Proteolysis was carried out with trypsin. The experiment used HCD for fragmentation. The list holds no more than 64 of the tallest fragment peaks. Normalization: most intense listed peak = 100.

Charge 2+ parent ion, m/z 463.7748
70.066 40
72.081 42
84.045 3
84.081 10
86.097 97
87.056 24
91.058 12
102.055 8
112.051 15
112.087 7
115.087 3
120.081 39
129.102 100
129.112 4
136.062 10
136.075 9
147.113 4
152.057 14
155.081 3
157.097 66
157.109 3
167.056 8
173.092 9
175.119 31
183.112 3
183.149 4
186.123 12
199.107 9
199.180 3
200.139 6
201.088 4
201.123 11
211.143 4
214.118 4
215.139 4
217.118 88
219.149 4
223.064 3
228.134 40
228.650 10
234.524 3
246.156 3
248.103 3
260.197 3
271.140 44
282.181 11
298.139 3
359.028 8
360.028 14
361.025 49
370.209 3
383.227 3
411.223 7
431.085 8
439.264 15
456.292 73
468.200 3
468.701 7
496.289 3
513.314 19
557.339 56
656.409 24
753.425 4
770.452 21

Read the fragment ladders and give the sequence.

With m/z 463.7748 and charge 2+, the precursor has a neutral mass of 925.535 Da.

The y series goes from the C-terminus, and its starting value is water plus a proton (19.018):
y1 175.119: +156.101 = R
y2 246.156: +71.037 = A
y4 456.292: +210.136 = a mass that would fit L/I + P
y5 557.339: +101.047 = T
y6 656.409: +99.070 = V
y7 770.452: +114.043 = N
Final y -> MH+: 156.09 = a mass that would fit R, or G + V

Series: b; read from: N-terminus; start: a proton (1.007):
b 157.097: +156.090 = a mass that would fit R, or G + V
b 271.140: +114.043 = N
b 370.209: +99.069 = V

So far the sequence reads [gap 156.090]NVT[gap 210.136]AR, with masses in place of the unread parts.

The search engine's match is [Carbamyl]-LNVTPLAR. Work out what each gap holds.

[Carbamyl]-L accounts for the 156.090 gap (calc. 156.090).
PL accounts for the 210.136 gap (calc. 210.137).
Total: 925.535 Da calculated, 925.535 Da from the precursor.

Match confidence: firm
Annotation:
| m/z | ion |
|---|---|
| 70.066 | immonium P |
| 72.081 | immonium V |
| 86.097 | immonium L/I |
| 87.056 | immonium N |
| 112.087 | immonium R-NH3 |
| 129.102 | a1 |
| 129.112 | immonium R |
| 157.097 | b1 |
| 157.109 | y1-H2O |
| 175.119 | y1 |
| 183.112 | VT-H2O internal |
| 183.149 | PL-CO internal |
| 186.123 | NV-CO internal |
| 199.107 | TP internal |
| 201.123 | VT internal |
| 211.143 | PL internal |
| 214.118 | NV internal |
| 228.650 | y4 2+ |
| 246.156 | y2 |
| 271.140 | b2 |
| 282.181 | PLA internal |
| 370.209 | b3 |
| 383.227 | TPLA internal |
| 439.264 | y4-NH3 |
| 456.292 | y4 |
| 557.339 | y5 |
| 656.409 | y6 |
| 753.425 | y7-NH3 |
| 770.452 | y7 |